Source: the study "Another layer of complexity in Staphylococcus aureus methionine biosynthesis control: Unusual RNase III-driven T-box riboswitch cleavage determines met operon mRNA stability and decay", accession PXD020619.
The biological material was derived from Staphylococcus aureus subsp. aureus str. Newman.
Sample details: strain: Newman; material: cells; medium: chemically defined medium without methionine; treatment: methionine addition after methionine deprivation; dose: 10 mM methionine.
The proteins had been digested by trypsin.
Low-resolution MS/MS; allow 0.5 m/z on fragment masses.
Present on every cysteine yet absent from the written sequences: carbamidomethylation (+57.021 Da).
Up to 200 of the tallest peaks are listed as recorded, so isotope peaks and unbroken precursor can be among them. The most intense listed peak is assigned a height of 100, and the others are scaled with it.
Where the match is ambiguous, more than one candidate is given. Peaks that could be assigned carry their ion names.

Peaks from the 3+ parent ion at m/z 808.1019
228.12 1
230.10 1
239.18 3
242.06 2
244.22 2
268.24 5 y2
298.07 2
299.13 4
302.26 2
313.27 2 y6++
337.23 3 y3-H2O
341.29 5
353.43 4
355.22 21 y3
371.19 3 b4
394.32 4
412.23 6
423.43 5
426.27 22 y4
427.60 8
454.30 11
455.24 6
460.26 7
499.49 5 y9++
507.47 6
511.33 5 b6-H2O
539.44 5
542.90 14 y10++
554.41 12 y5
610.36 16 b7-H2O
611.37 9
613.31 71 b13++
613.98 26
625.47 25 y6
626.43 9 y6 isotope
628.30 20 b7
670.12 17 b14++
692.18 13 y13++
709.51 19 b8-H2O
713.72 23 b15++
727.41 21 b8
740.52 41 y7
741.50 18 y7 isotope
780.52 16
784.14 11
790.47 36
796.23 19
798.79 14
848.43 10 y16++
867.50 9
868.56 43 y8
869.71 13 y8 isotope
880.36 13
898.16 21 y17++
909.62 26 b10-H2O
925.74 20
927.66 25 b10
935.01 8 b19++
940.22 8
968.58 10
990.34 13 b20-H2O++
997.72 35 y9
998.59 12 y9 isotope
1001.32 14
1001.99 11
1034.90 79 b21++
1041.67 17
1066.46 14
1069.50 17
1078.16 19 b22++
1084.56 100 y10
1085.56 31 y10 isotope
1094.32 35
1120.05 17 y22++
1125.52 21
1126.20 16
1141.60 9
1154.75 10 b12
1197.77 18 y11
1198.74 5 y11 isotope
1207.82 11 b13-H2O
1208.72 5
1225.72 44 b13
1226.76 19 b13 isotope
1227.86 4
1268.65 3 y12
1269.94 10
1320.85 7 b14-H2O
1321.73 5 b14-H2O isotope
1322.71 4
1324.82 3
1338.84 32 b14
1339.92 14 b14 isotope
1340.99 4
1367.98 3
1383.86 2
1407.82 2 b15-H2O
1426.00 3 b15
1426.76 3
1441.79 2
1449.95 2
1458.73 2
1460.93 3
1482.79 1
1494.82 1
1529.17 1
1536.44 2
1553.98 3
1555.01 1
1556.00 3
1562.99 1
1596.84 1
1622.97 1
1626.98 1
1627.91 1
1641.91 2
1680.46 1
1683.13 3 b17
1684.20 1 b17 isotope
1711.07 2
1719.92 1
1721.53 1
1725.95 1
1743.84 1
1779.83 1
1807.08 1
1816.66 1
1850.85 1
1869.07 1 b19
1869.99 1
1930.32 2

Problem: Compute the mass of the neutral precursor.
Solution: The expression (m/z − 1.00728) × 3 evaluates to 2421.284 Da.

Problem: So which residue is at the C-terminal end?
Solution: Lysine (K).

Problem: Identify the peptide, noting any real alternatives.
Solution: LAGEGTVVTVLNAISEQDAQASIK[Label:13C(6)15N(2)]
Assignment confidence: near certain

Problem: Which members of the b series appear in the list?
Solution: b4, b7, b8, b10, b12, b13, b14, b15, b17, b19, b21 and b22.

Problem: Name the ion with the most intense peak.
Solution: For m/z 1084.56, the assignment is y10: the last 10 residues (SEQDAQASIK), charge 1+.